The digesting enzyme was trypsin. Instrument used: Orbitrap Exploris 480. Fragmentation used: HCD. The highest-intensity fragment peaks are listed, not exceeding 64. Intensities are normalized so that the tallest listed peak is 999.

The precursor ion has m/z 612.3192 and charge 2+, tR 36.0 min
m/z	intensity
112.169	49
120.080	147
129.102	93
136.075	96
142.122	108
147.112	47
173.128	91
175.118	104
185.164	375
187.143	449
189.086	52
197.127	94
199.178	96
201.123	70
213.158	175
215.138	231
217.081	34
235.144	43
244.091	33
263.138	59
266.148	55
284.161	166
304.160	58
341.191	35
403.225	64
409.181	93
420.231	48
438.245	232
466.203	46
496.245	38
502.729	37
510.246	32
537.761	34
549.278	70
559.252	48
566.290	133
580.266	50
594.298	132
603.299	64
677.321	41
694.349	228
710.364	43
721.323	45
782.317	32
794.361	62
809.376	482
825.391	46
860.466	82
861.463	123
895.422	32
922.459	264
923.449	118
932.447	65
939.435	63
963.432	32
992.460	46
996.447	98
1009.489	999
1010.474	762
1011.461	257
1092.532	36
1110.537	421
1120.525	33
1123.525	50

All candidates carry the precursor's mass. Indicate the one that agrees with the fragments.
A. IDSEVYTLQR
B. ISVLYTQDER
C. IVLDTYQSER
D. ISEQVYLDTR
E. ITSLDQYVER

ITSLDQYVER, listed as E.

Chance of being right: 90%
Peak annotations: 1009.489 = y(8), 809.376 = y(6), 187.143 = a(2), 1110.537 = y(9), 922.459 = y(7), 215.138 = b(2), 694.349 = y(5), 284.161 = b(3)-H2O, 566.290 = y(4), 175.118 = y(1), 136.075 = imm(Y), 197.127 = b(2)-H2O, 173.128 = internal-SL-CO, 201.123 = internal-SL, 403.225 = y(3), 263.138 = internal-YV, 304.160 = y(2), 189.086 = internal-TS, 992.460 = y(8)-NH3, 235.144 = internal-YV-CO, 677.321 = y(5)-NH3, 496.245 = y(8)-H2O^2, 1092.532 = y(9)-H2O, 244.091 = internal-DQ